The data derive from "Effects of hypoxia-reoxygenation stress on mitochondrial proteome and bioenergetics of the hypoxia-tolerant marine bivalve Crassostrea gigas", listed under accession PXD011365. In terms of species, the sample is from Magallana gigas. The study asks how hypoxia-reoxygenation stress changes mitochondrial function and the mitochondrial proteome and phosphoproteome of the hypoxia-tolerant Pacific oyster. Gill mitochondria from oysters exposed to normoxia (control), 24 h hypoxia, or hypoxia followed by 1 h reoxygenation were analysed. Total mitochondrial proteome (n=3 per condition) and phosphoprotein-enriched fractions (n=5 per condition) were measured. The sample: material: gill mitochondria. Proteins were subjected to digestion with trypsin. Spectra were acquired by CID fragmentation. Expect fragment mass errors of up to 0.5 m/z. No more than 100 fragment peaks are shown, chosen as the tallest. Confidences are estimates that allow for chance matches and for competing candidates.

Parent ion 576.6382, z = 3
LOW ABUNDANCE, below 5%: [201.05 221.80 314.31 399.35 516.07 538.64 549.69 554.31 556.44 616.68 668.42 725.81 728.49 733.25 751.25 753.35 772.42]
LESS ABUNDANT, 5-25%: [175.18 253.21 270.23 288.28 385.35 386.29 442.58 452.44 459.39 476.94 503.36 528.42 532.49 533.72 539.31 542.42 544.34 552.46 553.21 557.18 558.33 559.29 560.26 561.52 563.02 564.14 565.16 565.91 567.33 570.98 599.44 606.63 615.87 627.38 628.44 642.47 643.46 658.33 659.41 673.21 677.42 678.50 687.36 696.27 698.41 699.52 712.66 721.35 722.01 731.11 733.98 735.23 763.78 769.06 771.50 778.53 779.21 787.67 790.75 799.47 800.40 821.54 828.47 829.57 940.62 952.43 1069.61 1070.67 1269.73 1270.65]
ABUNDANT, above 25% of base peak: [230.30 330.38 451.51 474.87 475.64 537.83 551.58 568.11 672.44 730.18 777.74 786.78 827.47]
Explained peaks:
  451.51 y7^2
  730.18 y12^2
  551.58 y9^2
  827.47 b7
  777.74 b13^2
  330.38 y5^2
  672.44 y11^2
  230.30 y3^2
  627.38 b5
  828.47 b7+i
  1269.73 b11
  539.31 y13^3
  1069.61 b9
  698.41 b6
  771.50 y6-17
  1070.67 b9+i
  628.44 b5+i
  253.21 b2-17
  385.35 b3
  1270.65 b11+i
  175.18 y1
  940.62 b8
  270.23 b2
  659.41 y5
  459.39 y3
  615.87 y10^2
  772.42 y6-17+i
Possible peptides:
#1 IRDLEAELEAEQRR: 0.99
PTMs: none; Elemental formula: C71H122N24O26; Matched intensity: 49%; Taxon: Magallana gigas; Measured neutral mass: 1726.893 Da